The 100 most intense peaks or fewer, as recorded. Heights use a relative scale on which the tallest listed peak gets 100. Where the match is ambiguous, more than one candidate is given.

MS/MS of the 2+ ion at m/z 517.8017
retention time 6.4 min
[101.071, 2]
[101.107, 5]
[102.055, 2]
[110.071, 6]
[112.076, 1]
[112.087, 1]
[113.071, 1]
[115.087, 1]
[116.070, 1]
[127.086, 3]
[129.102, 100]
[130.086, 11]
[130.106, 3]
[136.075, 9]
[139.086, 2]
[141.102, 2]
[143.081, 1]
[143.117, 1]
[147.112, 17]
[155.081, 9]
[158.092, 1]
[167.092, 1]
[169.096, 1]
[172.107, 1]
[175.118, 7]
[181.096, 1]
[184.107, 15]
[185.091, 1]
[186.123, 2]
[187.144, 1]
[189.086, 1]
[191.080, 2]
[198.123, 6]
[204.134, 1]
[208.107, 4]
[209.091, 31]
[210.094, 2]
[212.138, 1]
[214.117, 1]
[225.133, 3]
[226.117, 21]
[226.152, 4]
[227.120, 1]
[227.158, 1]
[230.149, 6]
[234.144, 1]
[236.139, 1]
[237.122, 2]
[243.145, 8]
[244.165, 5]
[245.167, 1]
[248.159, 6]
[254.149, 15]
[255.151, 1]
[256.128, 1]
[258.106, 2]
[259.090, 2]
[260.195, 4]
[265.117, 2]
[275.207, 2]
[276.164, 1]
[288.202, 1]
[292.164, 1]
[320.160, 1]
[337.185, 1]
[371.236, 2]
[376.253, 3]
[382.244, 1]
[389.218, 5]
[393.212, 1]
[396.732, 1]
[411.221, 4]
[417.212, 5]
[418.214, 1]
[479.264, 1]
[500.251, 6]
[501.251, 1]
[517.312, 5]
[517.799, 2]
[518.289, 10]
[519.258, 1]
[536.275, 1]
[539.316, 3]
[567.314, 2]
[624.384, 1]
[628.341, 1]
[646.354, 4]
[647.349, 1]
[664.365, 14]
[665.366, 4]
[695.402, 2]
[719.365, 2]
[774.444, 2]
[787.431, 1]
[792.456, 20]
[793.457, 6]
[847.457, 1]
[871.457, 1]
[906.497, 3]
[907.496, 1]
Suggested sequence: KNKPGVYTK [secure, 99%]
Mass error: -3.1 ppm; Share of listed intensity explained: 60%; Cleavages seen: 7 of 8; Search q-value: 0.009; Precursor neutral mass: 1033.589 Da; Cleavage: one end was not made by the enzyme; Residues whose order the peaks leave open: G5-V6
Interpreted peaks: 101.107 = a1, 129.102 = y1-H2O, 130.086 = y1-NH3, 130.106 = y1-H2O M+1, 136.075 = immonium Y, 147.112 = y1, 225.133 = b2-H2O, 226.117 = b2-NH3, 227.120 = b2-NH3 M+1, 230.149 = y2-H2O, 243.145 = b2, 248.159 = y2, 254.149 = int(PGV), 255.151 = int(PGV) M+1, 320.160 = int(GVY), 371.236 = b3, 382.244 = int(KPGV), 393.212 = y3-H2O, 396.732 = y7++, 411.221 = y3, 417.212 = int(PGVY), 418.214 = int(PGVY) M+1, 517.799 = p++, 567.314 = y5, 624.384 = b6, 646.354 = y6-H2O, 664.365 = y6, 665.366 = y6 M+1, 774.444 = y7-H2O, 787.431 = b7, 792.456 = y7, 793.457 = y7 M+1, 871.457 = b8-NH3, 906.497 = y8, 907.496 = y8 M+1

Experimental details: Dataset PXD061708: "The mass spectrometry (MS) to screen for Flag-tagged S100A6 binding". Sample: Homo sapiens. The protease here was trypsin. Instrument used: Q Exactive. Fragmentation used: HCD.